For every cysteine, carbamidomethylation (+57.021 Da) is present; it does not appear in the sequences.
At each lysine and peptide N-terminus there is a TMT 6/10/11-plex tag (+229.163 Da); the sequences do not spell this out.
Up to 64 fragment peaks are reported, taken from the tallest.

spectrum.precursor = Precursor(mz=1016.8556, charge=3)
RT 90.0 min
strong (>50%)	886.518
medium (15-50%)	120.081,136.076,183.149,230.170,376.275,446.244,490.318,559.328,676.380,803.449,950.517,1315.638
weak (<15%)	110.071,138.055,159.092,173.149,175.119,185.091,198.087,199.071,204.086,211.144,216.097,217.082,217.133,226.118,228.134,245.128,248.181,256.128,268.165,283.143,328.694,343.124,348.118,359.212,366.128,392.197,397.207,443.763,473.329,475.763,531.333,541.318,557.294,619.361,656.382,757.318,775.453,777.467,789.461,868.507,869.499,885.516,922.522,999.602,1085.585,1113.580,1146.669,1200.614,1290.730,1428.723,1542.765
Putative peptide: ESLPFFYSDLNTDGSFIPLGENK (confidence 0.99)
PTMs: only the fixed ones; Formula: C135[13C]8H212N28[15N]2O43; Monoisotopic mass: 3047.5534 Da; Precursor error: -2.8 ppm; Cleavages seen: 20 of 22; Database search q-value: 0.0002; Measured neutral mass: 3047.545 Da
Marked peaks: 120.08 imm(F) | 136.08 imm(Y) | 183.15 internal LP-CO | 198.09 internal NT-H2O | 199.07 internal TD-H2O | 211.14 internal LP | 216.10 internal NT | 217.08 internal TD | 217.13 internal PF-CO | 228.13 internal LN | 230.17 tag ion | 245.13 internal PF | 268.17 internal PLG | 348.12 internal YSD-H2O | 359.21 b1 | 366.13 internal YSD | 376.28 y1 | 392.20 internal PFF | 397.21 internal PLGE | 443.76 y6++ | 446.24 b2 | 490.32 y2 | 531.33 a3 | 541.32 b3-H2O | 559.33 b3 | 619.36 y3 | 656.38 b4 | 676.38 y4 | 757.32 internal PFFYSD | 775.45 a5 | 789.46 y5 | 803.45 b5 | 868.51 y6-H2O | 869.50 y6-NH3 | 886.52 y6 | 922.52 a6 | 950.52 b6 | 999.60 y7 | 1085.59 a7 | 1113.58 b7 | 1146.67 y8 | 1200.61 b8 | 1290.73 y10 | 1315.64 b9 | 1428.72 b10 | 1542.77 b11

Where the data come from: Enzyme: trypsin. Peptides were fragmented with HCD and the spectra were recorded on Q Exactive.